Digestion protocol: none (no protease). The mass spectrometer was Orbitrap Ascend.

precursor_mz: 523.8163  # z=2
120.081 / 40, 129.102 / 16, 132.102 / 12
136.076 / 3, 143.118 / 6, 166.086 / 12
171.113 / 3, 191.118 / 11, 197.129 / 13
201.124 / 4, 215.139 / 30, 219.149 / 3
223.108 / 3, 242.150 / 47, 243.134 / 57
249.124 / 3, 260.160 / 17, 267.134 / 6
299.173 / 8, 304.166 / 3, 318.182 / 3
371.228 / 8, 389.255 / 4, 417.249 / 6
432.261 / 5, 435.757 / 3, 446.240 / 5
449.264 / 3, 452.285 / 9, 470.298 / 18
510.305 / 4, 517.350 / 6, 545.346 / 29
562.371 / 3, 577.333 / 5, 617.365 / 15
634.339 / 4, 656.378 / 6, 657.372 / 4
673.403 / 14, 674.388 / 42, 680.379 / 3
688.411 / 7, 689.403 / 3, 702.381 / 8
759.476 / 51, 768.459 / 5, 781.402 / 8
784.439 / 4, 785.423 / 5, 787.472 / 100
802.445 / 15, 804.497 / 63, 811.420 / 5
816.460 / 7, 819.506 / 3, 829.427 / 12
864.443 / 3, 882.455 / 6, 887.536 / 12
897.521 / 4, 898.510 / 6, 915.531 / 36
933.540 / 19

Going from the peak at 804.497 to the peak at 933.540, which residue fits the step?
The match is glutamate (E): gap 129.043, residue mass 129.043.

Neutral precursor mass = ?
Neutral mass = 2 × (m/z − 1.00728) = 1045.618 Da.

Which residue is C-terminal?
L/I (leucine or isoleucine).

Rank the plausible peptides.
1. LEKVFGIQL | 99%

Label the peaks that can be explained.
132.10 is y1 | 260.16 is y2 | 577.33 is y5 | 804.50 is y7 | 933.54 is y8 | 243.13 is b2 | 371.23 is b3 | 470.30 is b4 | 617.37 is b5 | 674.39 is b6 | 787.47 is b7 | 915.53 is b8 | 242.15 is y2-18 | 452.29 is b4-18 | 656.38 is b6-18 | 897.52 is b8-18 | 898.51 is b8-17 | 449.26 is b8-18^2 | 215.14 is a2 | 759.48 is a7 | 887.54 is a8 | 143.12 is internal GI-28 | 171.11 is internal GI | 299.17 is internal GIQ | 304.17 is internal VFG | 318.18 is internal FGI | 417.25 is internal VFGI | 432.26 is internal KVFG | 446.24 is internal FGIQ | 120.08 is F immonium
Looks chimeric with: AFMKGVFTF (2+, m/z 524.27): 166.09 is y1 | 267.13 is y2 | 634.34 is b6 | 781.40 is b7 | 829.43 is y7 | 882.46 is b8